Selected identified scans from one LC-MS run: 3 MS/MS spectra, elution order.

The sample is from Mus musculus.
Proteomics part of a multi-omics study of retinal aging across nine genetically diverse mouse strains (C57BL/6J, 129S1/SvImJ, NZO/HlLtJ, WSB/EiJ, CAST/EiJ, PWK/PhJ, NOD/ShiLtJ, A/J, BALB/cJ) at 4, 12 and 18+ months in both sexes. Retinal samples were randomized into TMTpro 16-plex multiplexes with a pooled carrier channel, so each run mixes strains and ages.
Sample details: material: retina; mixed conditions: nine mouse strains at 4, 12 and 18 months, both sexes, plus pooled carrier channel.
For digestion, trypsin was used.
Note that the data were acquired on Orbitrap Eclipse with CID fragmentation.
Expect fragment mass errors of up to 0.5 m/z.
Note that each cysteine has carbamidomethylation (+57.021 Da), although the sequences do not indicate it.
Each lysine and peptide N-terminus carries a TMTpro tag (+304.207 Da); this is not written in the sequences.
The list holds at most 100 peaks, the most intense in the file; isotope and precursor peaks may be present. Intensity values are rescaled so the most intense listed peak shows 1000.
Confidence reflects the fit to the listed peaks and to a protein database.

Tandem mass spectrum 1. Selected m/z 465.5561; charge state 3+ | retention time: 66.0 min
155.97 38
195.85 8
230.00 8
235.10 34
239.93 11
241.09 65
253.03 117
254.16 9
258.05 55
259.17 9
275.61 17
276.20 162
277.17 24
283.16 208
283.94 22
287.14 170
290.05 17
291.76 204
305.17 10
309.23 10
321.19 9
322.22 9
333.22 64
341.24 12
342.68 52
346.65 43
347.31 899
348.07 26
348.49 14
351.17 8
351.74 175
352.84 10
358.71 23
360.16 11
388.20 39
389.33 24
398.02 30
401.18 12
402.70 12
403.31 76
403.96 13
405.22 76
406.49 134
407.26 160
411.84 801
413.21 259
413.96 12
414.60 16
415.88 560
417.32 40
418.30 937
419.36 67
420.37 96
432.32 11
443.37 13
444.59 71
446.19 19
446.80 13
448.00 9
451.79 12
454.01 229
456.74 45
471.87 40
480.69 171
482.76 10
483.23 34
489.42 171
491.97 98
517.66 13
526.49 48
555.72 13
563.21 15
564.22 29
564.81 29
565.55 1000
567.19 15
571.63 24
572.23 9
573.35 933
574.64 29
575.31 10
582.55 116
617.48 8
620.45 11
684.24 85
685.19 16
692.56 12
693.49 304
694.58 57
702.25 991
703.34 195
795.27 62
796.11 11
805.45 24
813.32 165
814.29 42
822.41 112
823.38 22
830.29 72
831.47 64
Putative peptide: LFQECCPH
Posterior probability: 99%
Other contenders: none close
Chemical formula: C54[13C]7H92N14[15N]2O17S2
Mass error: +1.5 ppm
Bond coverage: 7 of 7
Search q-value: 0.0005
Observed mass: 1393.646 Da
Termini: one end was not made by the enzyme
Assigned peaks:
* 155.97 = y1
* 235.10 = y2-H2O
* 253.03 = y2
* 287.14 = y4++
* 347.31 = b3++
* 351.74 = y5++
* 411.84 = b4++
* 413.21 = y3
* 415.88 = y6++
* 418.30 = b1
* 419.36 = b1 M+1
* 489.42 = y7++
* 491.97 = b5++
* 565.55 = b2
* 573.35 = y4
* 684.24 = y5-H2O
* 685.19 = y5-H2O M+1
* 693.49 = b3
* 694.58 = b3 M+1
* 702.25 = y5
* 703.34 = y5 M+1
* 813.32 = y6-NH3
* 814.29 = y6-NH3 M+1
* 822.41 = b4
* 823.38 = b4 M+1
* 830.29 = y6

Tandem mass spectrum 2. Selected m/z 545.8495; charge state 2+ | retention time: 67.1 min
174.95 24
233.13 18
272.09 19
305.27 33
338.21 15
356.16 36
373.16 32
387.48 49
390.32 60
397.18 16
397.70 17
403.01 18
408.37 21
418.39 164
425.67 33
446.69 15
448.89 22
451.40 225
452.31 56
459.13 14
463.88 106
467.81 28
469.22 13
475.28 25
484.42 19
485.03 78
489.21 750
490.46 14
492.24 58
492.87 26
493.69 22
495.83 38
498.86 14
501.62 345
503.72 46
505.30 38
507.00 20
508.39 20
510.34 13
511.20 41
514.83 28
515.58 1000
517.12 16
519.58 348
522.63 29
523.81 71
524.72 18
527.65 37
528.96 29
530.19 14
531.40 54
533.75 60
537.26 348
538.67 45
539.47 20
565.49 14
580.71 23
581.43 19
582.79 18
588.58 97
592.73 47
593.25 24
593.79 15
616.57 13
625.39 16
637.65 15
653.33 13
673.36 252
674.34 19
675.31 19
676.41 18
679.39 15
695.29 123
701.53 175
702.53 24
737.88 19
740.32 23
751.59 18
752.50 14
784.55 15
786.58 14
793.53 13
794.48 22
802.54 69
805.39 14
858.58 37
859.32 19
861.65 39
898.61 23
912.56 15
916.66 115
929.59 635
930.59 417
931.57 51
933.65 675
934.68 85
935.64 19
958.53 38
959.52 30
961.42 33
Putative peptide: LLAVTGGR
Posterior probability: 95%
Other contenders: none close
Chemical formula: C42[13C]7H88N12[15N]2O13
Mass error: +1.2 ppm
Bond coverage: 6 of 7
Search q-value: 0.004
Observed mass: 1089.684 Da
Termini: one end was not made by the enzyme
Assigned peaks:
* 373.16 = y4-NH3
* 418.39 = b1
* 489.21 = y5
* 531.40 = b2
* 537.26 = precursor-H2O++
* 673.36 = y7
* 674.34 = y7 M+1
* 701.53 = b4
* 702.53 = b4 M+1
* 802.54 = b5
* 898.61 = b7-H2O
* 916.66 = b7

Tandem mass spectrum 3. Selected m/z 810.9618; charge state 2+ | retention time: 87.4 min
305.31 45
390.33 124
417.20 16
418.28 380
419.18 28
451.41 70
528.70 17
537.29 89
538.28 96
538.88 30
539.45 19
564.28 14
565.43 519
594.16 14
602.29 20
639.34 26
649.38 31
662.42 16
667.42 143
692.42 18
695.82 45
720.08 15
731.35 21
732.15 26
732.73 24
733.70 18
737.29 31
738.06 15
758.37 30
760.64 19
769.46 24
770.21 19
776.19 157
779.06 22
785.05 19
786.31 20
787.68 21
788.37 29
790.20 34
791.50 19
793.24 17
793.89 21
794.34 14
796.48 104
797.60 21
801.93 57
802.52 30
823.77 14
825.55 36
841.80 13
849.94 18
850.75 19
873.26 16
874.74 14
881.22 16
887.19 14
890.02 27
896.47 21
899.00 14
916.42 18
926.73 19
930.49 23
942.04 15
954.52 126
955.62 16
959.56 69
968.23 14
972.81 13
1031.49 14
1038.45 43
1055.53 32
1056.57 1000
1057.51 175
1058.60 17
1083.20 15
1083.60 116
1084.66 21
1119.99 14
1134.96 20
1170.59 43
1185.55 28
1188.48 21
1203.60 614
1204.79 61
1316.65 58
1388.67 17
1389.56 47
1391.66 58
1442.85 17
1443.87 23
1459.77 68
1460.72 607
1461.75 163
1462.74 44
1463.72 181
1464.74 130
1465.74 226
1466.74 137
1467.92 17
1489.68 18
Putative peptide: LFPYEESK
Posterior probability: 99%
Other contenders: none close
Chemical formula: C64[13C]14H119N11[15N]4O21
Mass error: +2.1 ppm
Bond coverage: 7 of 7
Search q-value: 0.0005
Observed mass: 1619.909 Da
Termini: one end was not made by the enzyme
Assigned peaks:
* 390.33 = a1
* 418.28 = b1
* 419.18 = b1 M+1
* 451.41 = y1
* 537.29 = a2
* 538.28 = y2
* 565.43 = b2
* 602.29 = y7++
* 649.38 = y3-H2O
* 667.42 = y3
* 796.48 = y4
* 801.93 = precursor-H2O++
* 825.55 = b4
* 954.52 = b5
* 955.62 = b5 M+1
* 959.56 = y5
* 1056.57 = y6
* 1057.51 = y6 M+1
* 1083.60 = b6
* 1084.66 = b6 M+1
* 1170.59 = b7
* 1185.55 = y7-H2O
* 1203.60 = y7
* 1204.79 = y7 M+1